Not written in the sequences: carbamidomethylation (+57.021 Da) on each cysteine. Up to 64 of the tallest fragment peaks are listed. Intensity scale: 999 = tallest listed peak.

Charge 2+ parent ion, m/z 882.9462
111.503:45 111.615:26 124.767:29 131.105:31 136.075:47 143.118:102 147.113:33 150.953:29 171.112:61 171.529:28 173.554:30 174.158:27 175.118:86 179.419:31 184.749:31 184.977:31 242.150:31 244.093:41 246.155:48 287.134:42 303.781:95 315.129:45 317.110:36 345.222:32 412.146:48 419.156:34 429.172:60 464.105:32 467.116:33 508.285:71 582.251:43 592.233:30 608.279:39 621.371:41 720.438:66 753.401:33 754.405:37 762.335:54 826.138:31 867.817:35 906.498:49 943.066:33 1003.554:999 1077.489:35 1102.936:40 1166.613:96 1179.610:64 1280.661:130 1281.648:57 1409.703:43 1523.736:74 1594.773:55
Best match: AVAGGENYPGEVLYVAR
Probability correct: 0.99
Formula: C79H121N21O25
Theoretical neutral mass: 1763.8842 Da
Matched intensity: 65%
Protein match: Natterin-4-like (LOC116306141, A0A6P8IY19)
Protein positions: 41-57
Measured neutral mass: 1763.878 Da
Interpreted peaks:
111.503 45 ?
111.615 26 ?
124.767 29 ?
131.105 31 ?
136.075 47 imm. Y
143.118 102 a2
147.113 33 ?
150.953 29 ?
171.112 61 b2
171.529 28 ?
173.554 30 ?
174.158 27 ?
175.118 86 y1
179.419 31 ?
184.749 31 ?
184.977 31 ?
242.150 31 b3
244.093 41 int. EN
246.155 48 y2
287.134 42 ?
303.781 95 ?
315.129 45 int. AGGE
317.110 36 ?
345.222 32 y3
412.146 48 ?
419.156 34 ?
429.172 60 ?
464.105 32 ?
467.116 33 ?
508.285 71 y4
582.251 43 b7-NH3
592.233 30 ?
608.279 39 ?
621.371 41 y5
720.438 66 y6
753.401 33 ?
754.405 37 ?
762.335 54 b8
826.138 31 ?
867.817 35 ?
906.498 49 y8
943.066 33 ?
1003.554 999 y9
1077.489 35 ?
1102.936 40 ?
1166.613 96 y10
1179.610 64 ?
1280.661 130 y11
1281.648 57 ?
1409.703 43 y12
1523.736 74 y14
1594.773 55 y15

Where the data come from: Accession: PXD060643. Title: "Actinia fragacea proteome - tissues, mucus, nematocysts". Derived from Actinia fragacea. Sample details: extract: SDT buffer protein extract, trypsin digest. Proteolysis: trypsin. Tandem mass spectra were obtained on Q Exactive HF by means of HCD fragmentation.